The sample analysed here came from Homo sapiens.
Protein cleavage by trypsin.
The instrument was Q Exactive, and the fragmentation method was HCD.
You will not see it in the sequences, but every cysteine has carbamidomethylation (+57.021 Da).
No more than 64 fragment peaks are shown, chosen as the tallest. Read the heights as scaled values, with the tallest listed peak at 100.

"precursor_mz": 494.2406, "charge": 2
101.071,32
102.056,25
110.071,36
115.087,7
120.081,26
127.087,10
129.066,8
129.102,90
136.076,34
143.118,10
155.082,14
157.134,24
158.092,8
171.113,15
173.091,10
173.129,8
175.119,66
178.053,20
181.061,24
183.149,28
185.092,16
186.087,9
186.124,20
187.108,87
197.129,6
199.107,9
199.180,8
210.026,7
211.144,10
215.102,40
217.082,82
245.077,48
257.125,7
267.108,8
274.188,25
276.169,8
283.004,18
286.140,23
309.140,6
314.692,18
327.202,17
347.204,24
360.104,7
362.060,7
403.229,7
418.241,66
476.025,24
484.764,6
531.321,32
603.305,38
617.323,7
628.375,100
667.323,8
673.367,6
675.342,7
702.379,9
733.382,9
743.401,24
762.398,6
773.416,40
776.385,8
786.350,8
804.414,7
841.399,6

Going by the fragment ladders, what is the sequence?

Since the precursor at m/z 494.2406 has charge 2+, its neutral mass is 986.467 Da.

y series from the C-terminal end, starting value H2O + H+ (19.018):
y1 175.119: +156.101 = R
y2 276.169: +101.050 = T
y3 347.204: +71.035 = A
y4 418.241: +71.037 = A
y5 531.321: +113.080 = L/I
y6 628.375: +97.054 = P
y7 743.401: +115.026 = D
Beyond the last y ion, up to the whole peptide (MH+): 244.07 = perhaps D + E, or M(+15.99) + P (order unknown)

b ladder, starting at 1.007 for a proton, read from the N-terminus:
b2 245.077: +244.070 = perhaps D + E, or M(+15.99) + P (order unknown)
b3 360.104: +115.027 = D

Together the steps give <244.070>DPLAATR, with each open stretch written as its mass. Each L may be isoleucine.

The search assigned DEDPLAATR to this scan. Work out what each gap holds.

244.070: DE, 244.070 by calculation
Total: 986.467 Da calculated, 986.467 Da from the precursor.

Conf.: 99%
Interpreted peaks:
175.119 → y1
276.169 → y2
347.204 → y3
418.241 → y4
531.321 → y5
628.375 → y6
314.692 → y6²⁺
743.401 → y7
245.077 → b2
360.104 → b3
158.092 → y1-NH3
217.082 → a2
102.056 → imm. E